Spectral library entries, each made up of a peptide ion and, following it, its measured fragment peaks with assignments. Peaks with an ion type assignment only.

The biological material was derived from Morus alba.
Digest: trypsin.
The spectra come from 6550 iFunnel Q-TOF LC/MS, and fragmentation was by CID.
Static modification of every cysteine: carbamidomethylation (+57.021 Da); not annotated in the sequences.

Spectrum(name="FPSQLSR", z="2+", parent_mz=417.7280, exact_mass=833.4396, mzs=[344.193,590.325,120.080,70.064,217.131,687.386,375.231,245.127,503.289,262.151,332.154,158.095,216.099,185.092,60.046,86.098,408.722,573.309,572.318], intensities=[100.0,58.8,47.5,43.8,22.4,18.1,17.2,11.9,10.6,7.8,7.3,7.1,6.0,4.9,4.6,4.0,4.0,3.9,3.3], annotation=["y6++","y5","immonium F","immonium P","a2","y6","y3","b2","y4","y2","b3","y1-NH3","int(SQ)","int(PS)","immonium S","immonium L/I","precursor-H2O++","b5","y5-H2O"])
Certainty: 0.95

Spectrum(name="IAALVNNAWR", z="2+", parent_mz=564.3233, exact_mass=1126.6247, mzs=[86.095,185.127,157.134,660.316,872.476,759.384,943.497,256.166,369.247,355.236,472.260,432.238,72.081,361.203,436.740], intensities=[100.0,93.9,77.8,49.9,43.4,41.1,34.5,31.2,21.5,17.9,15.9,14.2,13.9,12.9,12.1], annotation=["immonium L/I","b2","a2","y5","y7","y6","y8","b3","b4","int(AALV)","y8++","y3","immonium V","y2","y7++"])
Certainty: 0.98